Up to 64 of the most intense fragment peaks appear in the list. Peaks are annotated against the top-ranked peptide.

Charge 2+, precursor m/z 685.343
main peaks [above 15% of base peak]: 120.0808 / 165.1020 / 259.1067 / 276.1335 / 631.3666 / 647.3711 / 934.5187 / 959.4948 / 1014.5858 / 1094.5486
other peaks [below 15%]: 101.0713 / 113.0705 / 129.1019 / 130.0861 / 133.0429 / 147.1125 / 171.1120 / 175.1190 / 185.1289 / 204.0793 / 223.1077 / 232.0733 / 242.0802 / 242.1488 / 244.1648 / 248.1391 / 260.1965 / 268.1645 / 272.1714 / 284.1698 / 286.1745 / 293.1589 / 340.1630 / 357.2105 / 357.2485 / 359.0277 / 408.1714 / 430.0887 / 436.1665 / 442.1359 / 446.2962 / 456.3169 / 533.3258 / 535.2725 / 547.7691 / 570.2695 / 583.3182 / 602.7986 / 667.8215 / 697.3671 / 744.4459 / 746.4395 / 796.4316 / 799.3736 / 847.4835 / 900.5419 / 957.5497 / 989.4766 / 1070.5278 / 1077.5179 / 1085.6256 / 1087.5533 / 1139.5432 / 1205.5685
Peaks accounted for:
- imm. F, 120.0808
- y10, 1094.5486
- b2, 276.1335
- y9, 934.5187
- b2-NH3, 259.1067
- y6, 647.3711
- y11-H2O++, 602.7986
- y8, 847.4835
- y1, 147.1125
- b3, 436.1665
- y7, 746.4395
- y2, 260.1965
- y1-H2O, 129.1019
- imm. C(cam), 133.0429
- b11-H2O, 1205.5685
- y4, 446.2962
- y5, 533.3258
- y10-NH3, 1077.5179
- a2, 248.1391
- y1-NH3, 130.0861
- imm. Q, 101.0713
- a3, 408.1714
ID: FQC[+57.0215]STVNSSVLK 0.99
PTMs: carbamidomethylation on C3
Formula: C58H96N16O20S
Share of listed intensity explained: 55%
Bond coverage: 9 of 11
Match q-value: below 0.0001
Taxon: Nezara viridula
Order not fixed by the main ion series: F1-Q2, S9-V10

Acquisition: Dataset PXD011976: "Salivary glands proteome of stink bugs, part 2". Organism(s): Nezara viridula. Salivary glands from four mature females dissected, crushed and sonicated in extraction buffer; reduced, alkylated, cleaned up with a 2D Clean-Up Kit, digested in solution with trypsin; LC-MS/MS on Q Exactive Plus, positive ion mode. Experimental condition: material: salivary glands; sex and stage: mature female; extract: soluble protein extract, trypsin digest. The digest was prepared with trypsin. The measurements were made on Q Exactive Plus.